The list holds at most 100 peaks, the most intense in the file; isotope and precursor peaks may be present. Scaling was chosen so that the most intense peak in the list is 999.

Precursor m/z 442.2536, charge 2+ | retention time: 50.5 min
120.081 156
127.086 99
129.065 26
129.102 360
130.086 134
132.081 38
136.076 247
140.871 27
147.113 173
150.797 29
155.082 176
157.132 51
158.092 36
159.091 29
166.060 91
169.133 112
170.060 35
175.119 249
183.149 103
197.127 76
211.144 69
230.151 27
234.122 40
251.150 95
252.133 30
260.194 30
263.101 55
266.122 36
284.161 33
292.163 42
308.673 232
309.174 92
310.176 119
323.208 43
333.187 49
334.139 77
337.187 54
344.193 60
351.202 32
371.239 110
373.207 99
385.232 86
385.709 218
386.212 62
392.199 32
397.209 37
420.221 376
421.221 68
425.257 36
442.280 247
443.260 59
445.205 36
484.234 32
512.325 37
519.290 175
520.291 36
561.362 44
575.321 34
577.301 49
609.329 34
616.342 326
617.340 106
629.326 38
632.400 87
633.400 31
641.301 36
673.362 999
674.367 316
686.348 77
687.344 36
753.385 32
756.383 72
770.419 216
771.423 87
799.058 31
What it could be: {"LPGPVSSAR": 0.99}
Calculated monoisotopic mass: 882.4923 Da
Mass error: +0.4 ppm
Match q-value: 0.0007
Source protein: UPF0488 protein C8orf33 (C8orf33, Q9H7E9)
Residues: 28-36
Organism: Homo sapiens
Precursor neutral mass: 882.493 Da
Fragment assignments: internal-PG-CO at 127.086; internal-PG at 155.082; y1-NH3 at 158.092; internal-PV-CO at 169.133; y1 at 175.119; a2 at 183.149; internal-PV at 197.127; b2 at 211.144; internal-PGP at 252.133; internal-PVS at 284.161; y6++ at 308.673; y6++ isotope at 309.174; y3 at 333.187; y7++ at 337.187; internal-PGPV at 351.202; y8++ at 385.709; y8++ isotope at 386.212; y4 at 420.221; y4 isotope at 421.221; y5 at 519.290; y5 isotope at 520.291; y6 at 616.342; y6 isotope at 617.340; y7 at 673.362; y7 isotope at 674.367; y8-NH3 at 753.385; y8 at 770.419; y8 isotope at 771.423

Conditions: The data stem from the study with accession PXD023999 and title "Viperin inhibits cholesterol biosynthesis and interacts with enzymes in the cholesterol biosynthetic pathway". Sample source (organism): Homo sapiens. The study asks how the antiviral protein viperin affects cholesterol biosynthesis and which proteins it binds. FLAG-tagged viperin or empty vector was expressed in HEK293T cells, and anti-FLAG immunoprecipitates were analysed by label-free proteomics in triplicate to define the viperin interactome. Recorded for this sample: strain: HEK293T; material: cells; genotype: 3x-FLAG-viperin overexpression; treatment: anti-FLAG pull-down; extract: anti-FLAG immunoprecipitation. Protease for the digest: trypsin. Acquired on Orbitrap Fusion with HCD.